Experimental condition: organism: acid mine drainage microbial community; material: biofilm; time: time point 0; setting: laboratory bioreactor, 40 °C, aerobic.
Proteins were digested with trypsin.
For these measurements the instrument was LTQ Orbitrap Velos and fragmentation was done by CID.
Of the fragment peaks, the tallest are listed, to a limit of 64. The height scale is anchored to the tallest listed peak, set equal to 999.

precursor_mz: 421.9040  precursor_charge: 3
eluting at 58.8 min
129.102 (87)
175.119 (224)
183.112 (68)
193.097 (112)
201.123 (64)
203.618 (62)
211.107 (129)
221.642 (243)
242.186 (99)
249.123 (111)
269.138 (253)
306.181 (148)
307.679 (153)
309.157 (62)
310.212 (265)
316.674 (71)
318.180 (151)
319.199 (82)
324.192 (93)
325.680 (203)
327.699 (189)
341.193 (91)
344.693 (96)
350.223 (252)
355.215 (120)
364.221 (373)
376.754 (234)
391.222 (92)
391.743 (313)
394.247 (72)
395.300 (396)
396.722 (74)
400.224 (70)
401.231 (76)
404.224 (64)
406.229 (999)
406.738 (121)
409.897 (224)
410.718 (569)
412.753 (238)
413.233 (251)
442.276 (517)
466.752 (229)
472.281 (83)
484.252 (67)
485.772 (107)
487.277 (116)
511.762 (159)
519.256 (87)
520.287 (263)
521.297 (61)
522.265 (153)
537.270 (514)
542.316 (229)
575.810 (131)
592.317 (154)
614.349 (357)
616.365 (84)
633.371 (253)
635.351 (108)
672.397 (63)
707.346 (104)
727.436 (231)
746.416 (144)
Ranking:
- IKISGDLMSATK 0.99
Modified residues: none
Monoisotopic mass: 1262.6904 Da
Mass error: -0.2 ppm
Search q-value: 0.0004
Observed mass: 1262.690 Da
Order not fixed by the main ion series: I3-D6, A10-K12
Fragment ions:
y(3) +ATK 319.199
y(4) +S 406.229
y(4)²⁺ 203.618
y(5) +M 537.270
y(5)²⁺ 269.138
y(6)²⁺ +L 325.680
y(10)²⁺ 511.762
y(11)²⁺ +K 575.810
b(2) +IK 242.186
b(6) 614.349
b(6)²⁺ 307.679
b(7) +L 727.436
b(7)²⁺ 364.221
y(1)-H2O 129.102
y(5)-H2O 519.256
y(6)-H2O²⁺ 316.674
b(7)-H2O²⁺ 355.215